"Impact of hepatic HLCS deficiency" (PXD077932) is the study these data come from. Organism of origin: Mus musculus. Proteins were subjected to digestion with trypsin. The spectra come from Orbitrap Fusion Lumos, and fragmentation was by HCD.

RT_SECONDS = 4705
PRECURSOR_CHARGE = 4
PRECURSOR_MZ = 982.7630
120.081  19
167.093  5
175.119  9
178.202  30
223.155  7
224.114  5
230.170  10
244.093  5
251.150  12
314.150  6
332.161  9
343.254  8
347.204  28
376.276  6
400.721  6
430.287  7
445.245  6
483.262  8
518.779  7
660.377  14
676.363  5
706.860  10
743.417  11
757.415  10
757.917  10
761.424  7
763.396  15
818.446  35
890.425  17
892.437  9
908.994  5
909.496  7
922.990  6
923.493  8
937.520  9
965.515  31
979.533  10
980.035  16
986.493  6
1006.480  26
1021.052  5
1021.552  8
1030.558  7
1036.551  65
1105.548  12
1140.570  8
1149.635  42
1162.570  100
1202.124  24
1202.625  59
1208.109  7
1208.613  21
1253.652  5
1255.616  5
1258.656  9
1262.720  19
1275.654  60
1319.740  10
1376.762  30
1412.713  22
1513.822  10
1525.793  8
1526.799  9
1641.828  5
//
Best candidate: (+229.16)-LSTETGFALLGGHPSFLTTQDIHLGVNESLTDTAR [confident, 99%]
Modifications: a TMT 6/10/11-plex tag on the N-terminus
Precursor mass error: +0.3 ppm
Explained intensity: 85%
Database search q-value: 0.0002
Protein: Ornithine transcarbamylase, mitochondrial (Otc, P11725)
Position in protein: 95-129
Measured neutral mass: 3927.023 Da
Order not shown by the fragments: T3-E4, P14-F16, T18-D21, L30-D32, T33-A34
What each peak is:
  175.119 y1
  347.204 y3
  676.363 y6
  763.396 y7
  892.437 y8
  1006.480 y9
  1105.548 y10
  1162.570 y11
  1275.654 y12
  1412.713 y13
  706.860 y13^2
  1525.793 y14
  1208.109 y22^2
  343.254 b1
  430.287 b2
  660.377 b4
  761.424 b5
  818.446 b6
  965.515 b7
  1036.551 b8
  1149.635 b9
  1262.720 b10
  1319.740 b11
  1376.762 b12
  1513.822 b13
  757.415 b13^2
  922.990 b16^2
  979.533 b17^2
  1202.124 b21^2
  1258.656 b22^2
  743.417 b5-H2O
  1021.052 b18-H2O^2
  937.520 a7
  223.155 internal IH-CO
  244.093 internal QD
  251.150 internal IH
  314.150 internal PSF-H2O
  332.161 internal PSF
  445.245 internal PSFL
  120.081 imm. F
  230.170 whole tag
  757.917 b13^2 isotope
  923.493 b16^2 isotope
  980.035 b17^2 isotope
  1021.552 b18-H2O^2 isotope
  1202.625 b21^2 isotope
  1526.799 y14 isotope